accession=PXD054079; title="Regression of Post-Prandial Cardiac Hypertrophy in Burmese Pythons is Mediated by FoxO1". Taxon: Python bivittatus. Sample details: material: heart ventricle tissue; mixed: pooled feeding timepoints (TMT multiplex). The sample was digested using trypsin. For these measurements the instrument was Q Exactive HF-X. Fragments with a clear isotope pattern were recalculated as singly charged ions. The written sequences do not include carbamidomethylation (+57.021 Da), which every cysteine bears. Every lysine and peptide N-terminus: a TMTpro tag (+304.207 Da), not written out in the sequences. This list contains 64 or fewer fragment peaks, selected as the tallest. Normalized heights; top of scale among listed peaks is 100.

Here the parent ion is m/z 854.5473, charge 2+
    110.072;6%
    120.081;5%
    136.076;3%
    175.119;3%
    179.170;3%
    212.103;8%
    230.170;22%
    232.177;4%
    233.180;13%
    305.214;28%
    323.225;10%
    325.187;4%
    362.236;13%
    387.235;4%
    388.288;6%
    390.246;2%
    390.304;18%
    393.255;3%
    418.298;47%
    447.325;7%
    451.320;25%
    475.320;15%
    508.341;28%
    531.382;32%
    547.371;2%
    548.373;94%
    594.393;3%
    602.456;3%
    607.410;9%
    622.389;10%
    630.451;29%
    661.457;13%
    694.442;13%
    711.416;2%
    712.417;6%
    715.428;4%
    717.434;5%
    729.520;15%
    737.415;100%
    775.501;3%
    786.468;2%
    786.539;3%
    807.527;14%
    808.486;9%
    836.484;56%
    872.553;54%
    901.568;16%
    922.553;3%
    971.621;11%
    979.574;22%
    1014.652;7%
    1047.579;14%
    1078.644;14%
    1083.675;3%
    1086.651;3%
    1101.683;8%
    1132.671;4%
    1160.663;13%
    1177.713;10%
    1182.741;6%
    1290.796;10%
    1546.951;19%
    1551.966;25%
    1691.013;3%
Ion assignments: 305.214 (intact tag), 390.304 (a1+), 418.298 (b1+), 451.320 (y1+), 508.341 (y2+), 531.382 (b2+), 602.456 (a3+), 607.410 (y3+), 630.451 (b3+), 694.442 (y4+), 729.520 (b4+), 786.539 (b5+), 807.527 (y5+), 901.568 (b6+), 922.553 (y6+), 979.574 (y7+), 1014.652 (b7+), 1078.644 (y8+), 1083.675 (b8-H2O+), 1101.683 (b8+), 1177.713 (y9+), 1182.741 (b9-H2O+), 1290.796 (y10+)
Peptide call: IIVVGDLSVGK (0.99)
Mods: only the fixed ones | Elemental formula: C66[13C]14H140N14[15N]4O21 | Error: +0.5 ppm | Bonds covered: 10 of 10 | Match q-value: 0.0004 | From protein: Ras-related protein Rab-34 (RAB34, A0A9F5J6F3) | Residues: 56-66 | Neutral mass: 1707.080 Da